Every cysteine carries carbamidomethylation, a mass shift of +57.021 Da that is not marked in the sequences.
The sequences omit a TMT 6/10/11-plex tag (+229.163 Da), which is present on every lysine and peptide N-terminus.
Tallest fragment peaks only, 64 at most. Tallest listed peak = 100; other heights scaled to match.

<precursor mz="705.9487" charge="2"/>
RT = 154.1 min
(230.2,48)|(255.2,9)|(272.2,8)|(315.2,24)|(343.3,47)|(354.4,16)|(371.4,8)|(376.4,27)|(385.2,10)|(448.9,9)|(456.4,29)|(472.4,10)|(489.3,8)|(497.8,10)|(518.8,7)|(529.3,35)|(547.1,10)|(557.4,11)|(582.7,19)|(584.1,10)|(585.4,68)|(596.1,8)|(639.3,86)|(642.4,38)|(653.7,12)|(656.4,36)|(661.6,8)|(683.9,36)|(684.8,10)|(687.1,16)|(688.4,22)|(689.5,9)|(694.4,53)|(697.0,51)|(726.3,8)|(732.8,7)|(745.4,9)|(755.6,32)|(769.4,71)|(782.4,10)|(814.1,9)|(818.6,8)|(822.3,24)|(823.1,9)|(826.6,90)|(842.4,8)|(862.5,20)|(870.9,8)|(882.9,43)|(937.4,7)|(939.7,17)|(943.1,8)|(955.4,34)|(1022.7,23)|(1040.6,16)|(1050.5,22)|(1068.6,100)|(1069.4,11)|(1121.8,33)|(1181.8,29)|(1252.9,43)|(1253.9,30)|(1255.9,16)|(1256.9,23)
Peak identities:
mz,ion
1068.6,y(10)
826.6,y(8)
769.4,b(5)
585.4,b(3)
697.0,p-H2O++
343.3,b(1)
642.4,y(6)
656.4,b(4)
529.3,y(5)
955.4,y(9)
1121.8,b(9)-H2O
755.6,y(7)
456.4,b(2)
315.2,a(1)
1022.7,b(8)-H2O
939.7,b(7)
1040.6,b(8)
557.4,a(3)
472.4,y(4)
255.2,y(2)-NH3
371.4,y(3)
272.2,y(2)
937.4,y(9)-H2O
Peptide: ILEALLGTVPR, 0.99
Monoisotopic mass: 1409.8809 Da; Share of listed intensity explained: 51%; Bond coverage: 9 of 10; Source protein: P-loop nucleoside triphosphate hydrolase superfamily protein (PAPYR_2633, A0ABQ8UPS1); Location: 702-712; Taxon: Paratrimastix pyriformis; Precursor neutral mass: 1409.883 Da; Stretches of unproven order: P10-R11

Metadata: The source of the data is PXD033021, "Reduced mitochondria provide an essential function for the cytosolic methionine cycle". The origin of the sample is Paratrimastix pyriformis. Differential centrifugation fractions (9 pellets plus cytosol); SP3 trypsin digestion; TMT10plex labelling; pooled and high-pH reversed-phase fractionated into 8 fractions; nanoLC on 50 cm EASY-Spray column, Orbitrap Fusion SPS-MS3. Sample details: material: cells; tmt channels: differential centrifugation subcellular fractions (LOPIT). The enzyme used for digestion was trypsin. Spectra were recorded on Orbitrap Fusion using CID fragmentation. The fragment scans are low resolution (about ±0.5 m/z).